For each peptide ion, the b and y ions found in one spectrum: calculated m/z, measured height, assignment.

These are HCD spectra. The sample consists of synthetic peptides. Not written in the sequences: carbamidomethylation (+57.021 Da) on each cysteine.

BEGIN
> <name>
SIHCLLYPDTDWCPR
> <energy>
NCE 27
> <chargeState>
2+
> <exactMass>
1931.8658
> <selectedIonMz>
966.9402
# mz	Intensity	Ion
338.182	0.210	b3
498.213	0.170	b4
611.297	0.280	b5
618.282	0.140	y4
724.381	0.480	b6
834.356	0.110	y6
866.882	0.450	y13^2
887.444	0.400	b7
1046.436	1.000	y8
1209.499	0.620	y9
1315.599	0.030	b11
1322.583	0.330	y10
1435.667	0.180	y11
1595.698	0.170	y12
END

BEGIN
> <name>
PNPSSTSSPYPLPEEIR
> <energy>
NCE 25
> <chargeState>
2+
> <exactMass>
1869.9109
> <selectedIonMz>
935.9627
# mz	Intensity	Ion
175.119	0.050	y1
212.103	0.260	b2
288.203	0.060	y2
309.156	0.010	b3
396.188	0.050	b4
417.246	0.030	y3
483.220	0.040	b5
584.267	0.030	b6
643.341	0.290	y5
644.333	0.050	y11^2
671.299	0.050	b7
756.425	0.010	y6
758.332	0.120	b8
830.415	1.000	y15^2
853.478	0.260	y7
887.436	0.060	y16^2
1016.541	0.030	y8
1018.448	0.070	b10
1113.594	0.450	y9
1200.626	0.130	y10
1228.584	0.070	b12
1287.658	0.100	y11
1388.706	0.060	y12
1475.738	0.050	y13
1562.770	0.020	y14
1583.722	0.010	b15
1659.822	0.120	y15
END

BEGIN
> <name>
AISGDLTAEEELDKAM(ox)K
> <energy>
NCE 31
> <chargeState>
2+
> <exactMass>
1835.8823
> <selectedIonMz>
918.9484
# mz	Intensity	Ion
147.113	0.236	y1
185.128	0.917	b2
272.160	0.236	b3
294.148	0.306	y2
329.182	0.069	b4
365.185	0.472	y3
444.209	1.000	b5
493.280	0.736	y4
554.763	0.028	y9^2
557.293	0.250	b6
590.282	0.097	y10^2
608.307	0.403	y5
640.806	0.139	y11^2
658.341	0.194	b7
697.348	0.111	y12^2
721.391	0.278	y6
729.378	0.111	b8
754.861	0.042	y13^2
783.372	0.139	y14^2
826.888	0.403	y15^2
850.434	0.306	y7
858.420	0.083	b9
883.430	0.097	y16^2
979.477	0.472	y8
987.463	0.167	b10
1108.519	0.472	y9
1179.556	0.764	y10
1280.604	0.722	y11
1393.688	0.153	y12
1508.715	0.069	y13
1543.749	0.056	b15
1565.736	0.097	y14
1652.768	0.167	y15
END

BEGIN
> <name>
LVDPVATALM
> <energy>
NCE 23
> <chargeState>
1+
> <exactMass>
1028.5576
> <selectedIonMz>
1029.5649
# mz	Intensity	Ion
263.142	0.010	y2
328.187	0.010	b3
425.239	0.030	b4
435.227	0.010	y4
506.264	0.060	y5
524.308	0.140	b5
595.345	0.350	b6
696.393	0.380	b7
702.385	0.330	y7
767.430	0.970	b8
817.412	0.150	y8
880.514	1.000	b9
END

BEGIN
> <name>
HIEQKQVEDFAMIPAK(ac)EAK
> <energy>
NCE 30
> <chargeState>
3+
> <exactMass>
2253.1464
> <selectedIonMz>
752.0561
# mz	Intensity	Ion
126.079	0.010	b2^2
147.113	0.080	y1
218.150	0.010	y2
251.150	0.200	b2
343.198	0.110	y6^2
347.193	0.020	y3
380.193	0.020	b3
382.706	0.030	b6^2
496.762	0.020	b8^2
508.251	0.080	b4
517.298	0.080	y4
554.275	0.140	b9^2
627.809	0.070	b10^2
636.346	0.060	b5
663.328	0.200	b11^2
685.388	1.000	y6
728.848	0.050	b12^2
764.405	0.070	b6
785.390	0.030	b13^2
798.472	0.170	y7
863.473	0.050	b7
929.512	0.250	y8
992.516	0.020	b8
1000.550	0.160	y9
1107.543	0.030	b9
1147.618	0.050	y10
1262.645	0.100	y11
1391.688	0.020	y12
1490.756	0.020	y13
END

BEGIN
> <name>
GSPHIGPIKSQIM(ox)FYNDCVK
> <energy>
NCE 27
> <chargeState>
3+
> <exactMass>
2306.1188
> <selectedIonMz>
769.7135
# mz	Intensity	Ion
147.113	0.086	y1
379.172	0.229	b4
406.212	0.057	y3
492.257	0.343	b5
549.278	0.086	b6
551.804	0.086	b11^2
608.346	0.086	b12^2
635.282	0.057	y5
681.864	0.057	b13^2
755.398	0.057	b14^2
759.415	0.057	b8
774.863	0.086	y12^2
798.345	0.114	y6
836.929	0.057	b15^2
879.931	0.229	y14^2
908.442	1.000	y15^2
945.413	0.171	y7
951.464	0.057	b17^2
964.984	0.314	y16^2
1031.480	0.029	b18^2
1033.514	0.143	y17^2
1092.449	0.143	y8
1205.533	0.057	y9
1420.624	0.057	y11
END